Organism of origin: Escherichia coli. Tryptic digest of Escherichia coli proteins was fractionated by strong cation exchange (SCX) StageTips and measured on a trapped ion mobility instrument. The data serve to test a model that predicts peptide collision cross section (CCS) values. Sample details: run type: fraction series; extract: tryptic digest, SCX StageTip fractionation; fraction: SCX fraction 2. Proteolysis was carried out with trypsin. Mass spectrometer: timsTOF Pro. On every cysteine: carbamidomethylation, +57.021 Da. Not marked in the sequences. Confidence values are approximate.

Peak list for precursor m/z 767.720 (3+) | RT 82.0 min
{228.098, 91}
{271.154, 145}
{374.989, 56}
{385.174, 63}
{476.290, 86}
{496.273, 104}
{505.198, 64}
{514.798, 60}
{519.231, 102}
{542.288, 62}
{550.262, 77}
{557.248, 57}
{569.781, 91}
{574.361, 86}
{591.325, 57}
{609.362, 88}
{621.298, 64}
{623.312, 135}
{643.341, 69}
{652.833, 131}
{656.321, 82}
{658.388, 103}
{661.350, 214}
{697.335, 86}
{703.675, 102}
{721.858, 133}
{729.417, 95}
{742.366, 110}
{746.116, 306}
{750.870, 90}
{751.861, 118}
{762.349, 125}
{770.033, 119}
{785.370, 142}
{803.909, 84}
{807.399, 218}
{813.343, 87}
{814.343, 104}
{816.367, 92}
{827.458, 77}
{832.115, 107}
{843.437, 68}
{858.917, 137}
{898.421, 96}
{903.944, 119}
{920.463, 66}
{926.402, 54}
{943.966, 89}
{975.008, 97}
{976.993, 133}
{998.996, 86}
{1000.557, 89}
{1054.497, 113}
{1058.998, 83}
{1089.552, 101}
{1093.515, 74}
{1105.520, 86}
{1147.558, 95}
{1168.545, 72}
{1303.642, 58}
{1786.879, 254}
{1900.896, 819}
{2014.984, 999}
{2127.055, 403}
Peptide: SSILDATIFLADKNDFAAM(+15.99)NK - 90%
Molecular formula: C101H161N25O34S; Calculated mass: 2300.1358 Da; Explained intensity: 25%; Backbone bonds with an ion: 8 of 20; Source protein: RutC family protein YoaB (yoaB, P0AEB7); Species: Escherichia coli; Residues whose order the peaks leave open: D5-T7, F9-D12, N14-D15, A17-K21
Assigned peaks:
y17 1900.896
y19 2127.055
y14 2+ 807.399
y9 1054.497
y9-NH3 2+ 519.231
y13 2+ 750.870
y6 697.335
y18-NH3 2+ 998.996
y10-CH4SO 1105.520
y5 550.262
y8 926.402